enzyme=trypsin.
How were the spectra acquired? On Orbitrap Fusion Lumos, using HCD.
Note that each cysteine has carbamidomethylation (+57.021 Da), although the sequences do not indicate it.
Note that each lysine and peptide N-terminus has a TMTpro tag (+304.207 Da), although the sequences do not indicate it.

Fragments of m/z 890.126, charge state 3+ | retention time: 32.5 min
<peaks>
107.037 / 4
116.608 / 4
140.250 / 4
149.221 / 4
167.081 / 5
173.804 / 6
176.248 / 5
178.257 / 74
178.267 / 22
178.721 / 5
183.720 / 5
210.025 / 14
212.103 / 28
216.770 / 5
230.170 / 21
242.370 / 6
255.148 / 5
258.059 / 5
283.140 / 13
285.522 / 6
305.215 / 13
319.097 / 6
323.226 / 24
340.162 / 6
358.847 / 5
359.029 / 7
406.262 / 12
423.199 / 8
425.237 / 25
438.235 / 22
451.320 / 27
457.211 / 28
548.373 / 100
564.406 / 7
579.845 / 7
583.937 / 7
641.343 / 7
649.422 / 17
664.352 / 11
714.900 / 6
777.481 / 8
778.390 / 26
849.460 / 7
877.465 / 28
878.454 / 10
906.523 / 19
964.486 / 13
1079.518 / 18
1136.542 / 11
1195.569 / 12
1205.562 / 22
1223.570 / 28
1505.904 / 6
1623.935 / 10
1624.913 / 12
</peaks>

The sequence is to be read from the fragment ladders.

Since the precursor at m/z 890.126 has charge 3+, its neutral mass is 2667.356 Da.

The y ions, taken from the C-terminus, build up from water plus a proton (19.018):
y1 451.320: +432.302 = K(+304.21)
y2 548.373: +97.053 = P
y3 649.422: +101.049 = T
y4 777.481: +128.059 = Q
y5 906.523: +129.042 = E
Subtract the last y ion from the whole peptide (MH+): 1761.84 = a gap of unknown composition

b series (read from the N-terminus; start 1.007, a proton):
b1 406.262: +405.255 = T with the terminal +304.21
b3 664.352: +258.090 = tentatively E + E
b4 778.390: +114.038 = N
b5 877.465: +99.075 = V
b6 964.486: +87.021 = S
b7 1079.518: +115.032 = D
b8 1136.542: +57.024 = G
b9 1223.570: +87.028 = S

Given the precursor mass, the b ion at 1223.570 and the y ion at 906.523 break bonds that are 539.28 apart: a gap of unknown composition

These singly charged ions give only part of the sequence: T<gap 258.090>NVSDGS<gap 539.28>EQTPK.

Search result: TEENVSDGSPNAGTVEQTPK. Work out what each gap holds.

- EE: calculated 258.085, observed 258.090
- PNAGTV: calculated 539.270, observed 539.28
Whole peptide: calculated 2667.348 Da, measured 2667.356.

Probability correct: 0.99
Fragment annotation: 548.373 = y2, 1223.570 = b9, 877.465 = b5, 212.103 = internal PN, 451.320 = y1, 778.390 = b4, 1205.562 = b9-18, 906.523 = y5, 1079.518 = b7, 649.422 = y3, 305.215 = intact tag, 283.140 = internal PNA, 964.486 = b6, 406.262 = b1, 1195.569 = a9, 1136.542 = b8, 664.352 = b3, 777.481 = y4, 849.460 = a5, 340.162 = internal PNAG